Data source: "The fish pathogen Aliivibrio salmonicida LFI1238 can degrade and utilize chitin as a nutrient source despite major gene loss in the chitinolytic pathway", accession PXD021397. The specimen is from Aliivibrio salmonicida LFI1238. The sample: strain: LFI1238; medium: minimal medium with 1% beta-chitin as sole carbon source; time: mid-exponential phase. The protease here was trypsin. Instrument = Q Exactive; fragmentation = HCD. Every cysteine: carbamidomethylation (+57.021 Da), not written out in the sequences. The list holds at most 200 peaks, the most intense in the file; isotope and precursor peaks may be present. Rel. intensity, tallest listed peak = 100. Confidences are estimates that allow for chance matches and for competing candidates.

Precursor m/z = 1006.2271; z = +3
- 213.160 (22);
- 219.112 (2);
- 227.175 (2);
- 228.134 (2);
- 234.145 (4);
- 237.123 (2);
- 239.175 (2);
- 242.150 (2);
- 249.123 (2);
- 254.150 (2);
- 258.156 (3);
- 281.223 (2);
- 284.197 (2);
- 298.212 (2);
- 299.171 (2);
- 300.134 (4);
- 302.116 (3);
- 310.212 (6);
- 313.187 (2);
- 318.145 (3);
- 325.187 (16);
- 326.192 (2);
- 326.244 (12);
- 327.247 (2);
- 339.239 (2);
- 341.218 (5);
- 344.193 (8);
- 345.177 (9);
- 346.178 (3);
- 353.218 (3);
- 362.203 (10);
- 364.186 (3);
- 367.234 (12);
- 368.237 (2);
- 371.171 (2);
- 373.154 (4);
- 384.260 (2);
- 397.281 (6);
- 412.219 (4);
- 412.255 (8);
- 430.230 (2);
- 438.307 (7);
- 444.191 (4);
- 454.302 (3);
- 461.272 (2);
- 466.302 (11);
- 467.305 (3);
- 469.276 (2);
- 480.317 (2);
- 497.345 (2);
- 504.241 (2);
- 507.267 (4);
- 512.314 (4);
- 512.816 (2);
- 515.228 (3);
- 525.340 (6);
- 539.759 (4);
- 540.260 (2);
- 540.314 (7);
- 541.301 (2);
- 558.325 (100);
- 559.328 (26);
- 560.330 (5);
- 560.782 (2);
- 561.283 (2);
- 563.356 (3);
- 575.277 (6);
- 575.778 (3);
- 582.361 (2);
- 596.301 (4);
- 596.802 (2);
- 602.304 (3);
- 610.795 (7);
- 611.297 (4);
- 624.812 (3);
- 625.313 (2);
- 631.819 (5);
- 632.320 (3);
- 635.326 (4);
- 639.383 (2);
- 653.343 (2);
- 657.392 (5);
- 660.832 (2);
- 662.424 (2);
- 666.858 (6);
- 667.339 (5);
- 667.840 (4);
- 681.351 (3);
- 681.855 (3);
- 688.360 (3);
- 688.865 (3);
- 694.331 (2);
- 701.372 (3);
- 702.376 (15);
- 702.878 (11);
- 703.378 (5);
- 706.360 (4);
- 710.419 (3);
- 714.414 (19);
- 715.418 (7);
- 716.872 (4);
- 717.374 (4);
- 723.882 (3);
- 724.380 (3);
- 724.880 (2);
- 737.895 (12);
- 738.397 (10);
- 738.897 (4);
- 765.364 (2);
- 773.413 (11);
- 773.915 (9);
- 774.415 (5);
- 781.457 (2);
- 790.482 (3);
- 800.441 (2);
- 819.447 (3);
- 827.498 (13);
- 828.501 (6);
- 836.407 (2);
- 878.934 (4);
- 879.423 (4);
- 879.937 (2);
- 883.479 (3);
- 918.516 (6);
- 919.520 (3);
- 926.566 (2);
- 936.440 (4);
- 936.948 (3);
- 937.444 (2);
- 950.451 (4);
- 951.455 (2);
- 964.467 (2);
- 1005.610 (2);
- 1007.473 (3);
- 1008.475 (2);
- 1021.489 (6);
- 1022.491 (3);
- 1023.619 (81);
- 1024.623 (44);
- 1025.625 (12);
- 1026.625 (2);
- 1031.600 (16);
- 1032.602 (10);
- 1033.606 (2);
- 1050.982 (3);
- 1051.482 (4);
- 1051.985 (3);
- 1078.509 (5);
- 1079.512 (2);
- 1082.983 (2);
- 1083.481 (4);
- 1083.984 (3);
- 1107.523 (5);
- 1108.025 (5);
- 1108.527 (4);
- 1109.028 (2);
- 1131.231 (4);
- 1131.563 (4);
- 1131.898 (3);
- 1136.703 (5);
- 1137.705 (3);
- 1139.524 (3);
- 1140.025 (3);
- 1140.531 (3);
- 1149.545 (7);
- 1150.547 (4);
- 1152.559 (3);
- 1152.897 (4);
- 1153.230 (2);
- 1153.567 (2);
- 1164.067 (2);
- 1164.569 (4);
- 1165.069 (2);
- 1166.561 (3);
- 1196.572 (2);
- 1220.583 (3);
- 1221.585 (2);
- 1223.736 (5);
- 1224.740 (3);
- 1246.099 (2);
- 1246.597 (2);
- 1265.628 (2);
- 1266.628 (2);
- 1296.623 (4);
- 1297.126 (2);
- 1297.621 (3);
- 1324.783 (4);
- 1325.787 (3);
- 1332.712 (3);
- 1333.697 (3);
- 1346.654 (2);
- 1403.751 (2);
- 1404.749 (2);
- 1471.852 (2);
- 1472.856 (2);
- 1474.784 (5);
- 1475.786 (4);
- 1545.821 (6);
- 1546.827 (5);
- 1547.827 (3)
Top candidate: VIIAGAGGAAHLPGM[+15.9949]AAAFTSIPVLGVPVQSK, probability 99%
Elemental formula: C137H226N36O38S; Calculated mass: 3015.6579 Da; Error: +0.5 ppm; Precursor neutral mass: 3015.659 Da; Order not shown by the fragments: V1-I2, P13-M15, S31-K32
Fragment annotation: 234.145 -> y2, 362.203 -> y3, 461.272 -> y4, 558.325 -> y5, 657.392 -> y6, 714.414 -> y7, 827.498 -> y8, 926.566 -> y9, 1023.619 -> y10, 512.314 -> y10^2, 1136.703 -> y11, 1223.736 -> y12, 1324.783 -> y13, 1471.852 -> y14, 213.160 -> b2, 326.244 -> b3, 397.281 -> b4, 454.302 -> b5, 525.340 -> b6, 582.361 -> b7, 639.383 -> b8, 710.419 -> b9, 781.457 -> b10, 918.516 -> b11, 1031.600 -> b12, 1332.712 -> b15, 666.858 -> b15^2, 1403.751 -> b16, 702.376 -> b16^2, 1474.784 -> b17, 737.895 -> b17^2, 1545.821 -> b18, 773.413 -> b18^2, 344.193 -> y3-H2O, 345.177 -> y3-NH3, 540.314 -> y5-H2O, 541.301 -> y5-NH3, 497.345 -> a6, 219.112 -> AF internal, 227.175 -> II internal, 228.134 -> VQ internal, 242.150 -> IAG internal, 249.123 -> FT internal, 254.150 -> GVP internal, 298.212 -> IIA internal, 302.116 -> PGM[+15.9949] internal, 310.212 -> IPV internal, 313.187 -> IAGA internal, 325.187 -> PVQ internal, 353.218 -> GVPV internal, 367.234 -> PVLG internal, 373.154 -> PGM[+15.9949]A internal, 412.219 -> PVQS internal, 444.191 -> PGM[+15.9949]AA internal, 466.302 -> PVLGV internal, 515.228 -> PGM[+15.9949]AAA internal, 563.356 -> PVLGVP internal, 326.192 -> PVQ internal iso1, 327.247 -> b3 iso1, 346.178 -> y3-NH3 iso1, 368.237 -> PVLG internal iso1, 467.305 -> PVLGV internal iso1, 512.816 -> y10^2 iso1, 559.328 -> y5 iso1, 560.330 -> y5 iso2, 702.878 -> b16^2 iso1, 703.378 -> b16^2 iso2, 715.418 -> y7 iso1, 738.397 -> b17^2 iso1, 738.897 -> b17^2 iso2, 773.915 -> b18^2 iso1, 774.415 -> b18^2 iso2, 828.501 -> y8 iso1, 919.520 -> b11 iso1, 1024.623 -> y10 iso1, 1025.625 -> y10 iso2, 1026.625 -> y10 iso3, 1032.602 -> b12 iso1, 1033.606 -> b12 iso2, 1137.705 -> y11 iso1, 1224.740 -> y12 iso1, 1325.787 -> y13 iso1, 1404.749 -> b16 iso1, 1472.856 -> y14 iso1, 1475.786 -> b17 iso1, 1546.827 -> b18 iso1, 1547.827 -> b18 iso2